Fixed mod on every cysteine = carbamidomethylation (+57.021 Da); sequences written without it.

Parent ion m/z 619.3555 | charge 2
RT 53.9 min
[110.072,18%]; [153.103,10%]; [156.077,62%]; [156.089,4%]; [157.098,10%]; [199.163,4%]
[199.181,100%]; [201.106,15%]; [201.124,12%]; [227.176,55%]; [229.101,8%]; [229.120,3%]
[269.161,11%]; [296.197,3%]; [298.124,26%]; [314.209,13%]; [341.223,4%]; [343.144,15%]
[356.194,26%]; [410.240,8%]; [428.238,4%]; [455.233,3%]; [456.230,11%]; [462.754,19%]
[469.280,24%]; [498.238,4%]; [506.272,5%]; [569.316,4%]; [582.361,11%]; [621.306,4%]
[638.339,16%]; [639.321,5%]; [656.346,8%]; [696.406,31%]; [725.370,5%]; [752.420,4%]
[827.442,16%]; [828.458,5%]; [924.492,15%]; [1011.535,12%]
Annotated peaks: y1 +H at 156.077; y2 +L at 269.161; y3 +S at 356.194; y4 +L at 469.280; y5 +L at 582.361; y6 +N at 696.406; y7 +M at 827.442; y8 +P at 924.492; y8^2+ at 462.754; y9 +S at 1011.535; y9^2+ at 506.272; b2 +LL at 227.176; b3 +S at 314.209; b6 +PMN at 656.346; b3-H2O at 296.197; b6-H2O at 638.339; b6-NH3 at 639.321; a2 at 199.181; internal PM-CO at 201.106; internal LS at 201.124; internal PM at 229.101; internal PMN at 343.144; internal PMNL at 456.230; internal PMNLL at 569.316; imm H at 110.072
Top hit: LLSPMNLLSLH (near certain, 99%)
Calculated monoisotopic mass: 1236.6900 Da
Precursor error: +5.2 ppm
Bond coverage: 9 of 10
From protein: Sphingosine kinase 1 (SPHK1, Q9NYA1)
Protein's organism: Homo sapiens
Neutral mass: 1236.696 Da

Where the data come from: This one is from Homo sapiens. Tandem mass spectra were obtained by HCD.